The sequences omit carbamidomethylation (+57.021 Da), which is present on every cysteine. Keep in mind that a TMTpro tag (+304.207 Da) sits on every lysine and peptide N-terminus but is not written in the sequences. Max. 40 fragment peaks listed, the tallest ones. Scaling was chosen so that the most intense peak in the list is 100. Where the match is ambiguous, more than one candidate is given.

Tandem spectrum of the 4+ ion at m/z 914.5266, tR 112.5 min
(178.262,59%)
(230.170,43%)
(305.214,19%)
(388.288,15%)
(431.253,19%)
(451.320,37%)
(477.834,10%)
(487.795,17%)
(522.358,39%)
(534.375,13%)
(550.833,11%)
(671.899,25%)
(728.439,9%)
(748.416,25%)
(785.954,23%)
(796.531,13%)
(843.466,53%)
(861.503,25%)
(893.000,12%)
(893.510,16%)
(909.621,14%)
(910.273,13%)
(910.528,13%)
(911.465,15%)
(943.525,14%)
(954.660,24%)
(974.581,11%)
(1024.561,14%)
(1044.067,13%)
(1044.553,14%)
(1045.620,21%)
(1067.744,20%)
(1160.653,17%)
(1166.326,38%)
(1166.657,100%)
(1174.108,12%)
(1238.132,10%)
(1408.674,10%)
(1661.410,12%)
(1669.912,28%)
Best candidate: SEFKLELDDVTSNMEQIIKAK (almost certain)
Modifications: only the fixed ones; Elemental formula: C138[13C]28H276N30[15N]8O49S; Theoretical neutral mass: 3654.0696 Da; Mass error: +2.1 ppm; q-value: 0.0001; Measured neutral mass: 3654.077 Da; Order taken from the database: S1-K4, L5-E6, S12-N13, M14-E15
Labelled peaks:
(178.262,59%) "unassigned"
(230.170,43%) "unassigned"
(305.214,19%) "tag ion"
(388.288,15%) "unassigned"
(431.253,19%) "unassigned"
(451.320,37%) "y1"
(477.834,10%) "y3++"
(487.795,17%) "unassigned"
(522.358,39%) "y2"
(534.375,13%) "y4++"
(550.833,11%) "b4++"
(671.899,25%) "b6++"
(728.439,9%) "b7++"
(748.416,25%) "unassigned"
(785.954,23%) "b8++"
(796.531,13%) "unassigned"
(843.466,53%) "b9++"
(861.503,25%) "unassigned"
(893.000,12%) "b10++"
(893.510,16%) "unassigned"
(909.621,14%) "unassigned"
(910.273,13%) "prec-NH3++++"
(910.528,13%) "prec-NH3++++ 13C"
(911.465,15%) "unassigned"
(943.525,14%) "b11++"
(954.660,24%) "y3"
(974.581,11%) "unassigned"
(1024.561,14%) "unassigned"
(1044.067,13%) "b13++"
(1044.553,14%) "unassigned"
(1045.620,21%) "unassigned"
(1067.744,20%) "y4"
(1160.653,17%) "unassigned"
(1166.326,38%) "unassigned"
(1166.657,100%) "unassigned"
(1174.108,12%) "b15++"
(1238.132,10%) "b16++"
(1408.674,10%) "unassigned"
(1661.410,12%) "unassigned"
(1669.912,28%) "unassigned"

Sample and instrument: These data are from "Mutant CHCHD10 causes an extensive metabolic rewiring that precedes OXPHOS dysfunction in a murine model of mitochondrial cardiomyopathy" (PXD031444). Species: Mus musculus. Enzyme used for proteolysis: trypsin. Mass spectrometer Orbitrap Fusion Lumos, fragmentation HCD.